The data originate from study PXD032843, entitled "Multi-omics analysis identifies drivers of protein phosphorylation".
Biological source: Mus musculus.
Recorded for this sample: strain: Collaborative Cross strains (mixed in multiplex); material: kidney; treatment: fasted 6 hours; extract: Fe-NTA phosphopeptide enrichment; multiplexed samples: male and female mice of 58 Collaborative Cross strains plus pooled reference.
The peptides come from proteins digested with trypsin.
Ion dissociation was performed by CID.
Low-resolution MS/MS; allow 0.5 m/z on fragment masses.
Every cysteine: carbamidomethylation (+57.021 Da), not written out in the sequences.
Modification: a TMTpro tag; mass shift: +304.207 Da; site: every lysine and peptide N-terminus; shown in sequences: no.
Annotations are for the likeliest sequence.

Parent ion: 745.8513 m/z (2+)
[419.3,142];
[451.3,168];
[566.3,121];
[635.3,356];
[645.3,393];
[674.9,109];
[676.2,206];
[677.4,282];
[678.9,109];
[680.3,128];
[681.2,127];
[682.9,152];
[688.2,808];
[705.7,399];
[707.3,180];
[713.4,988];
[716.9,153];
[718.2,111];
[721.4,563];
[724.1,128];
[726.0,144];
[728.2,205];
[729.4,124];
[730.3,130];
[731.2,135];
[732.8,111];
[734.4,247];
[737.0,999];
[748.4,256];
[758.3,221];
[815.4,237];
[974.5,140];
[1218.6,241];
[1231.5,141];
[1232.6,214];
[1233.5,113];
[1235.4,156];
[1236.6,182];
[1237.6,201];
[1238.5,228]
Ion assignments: 419.3: b1, 566.3: b2, 635.3: b3-H3PO4, 645.3: y6, 737.0: parent-H2O^2+, 748.4: b4-H3PO4, 758.3: y7, 974.5: y9-H3PO4, 1218.6: b9-H3PO4
Candidate peptides:
  NFS[Phospho]LPNSGDR: 0.99
Calculated monoisotopic mass: 1489.6887 Da | Mass error: -0.4 ppm | Explained intensity: 29% | Backbone bonds with an ion: 4 of 9 | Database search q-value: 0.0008 | Measured neutral mass: 1489.688 Da | Order taken from the database: P5-R10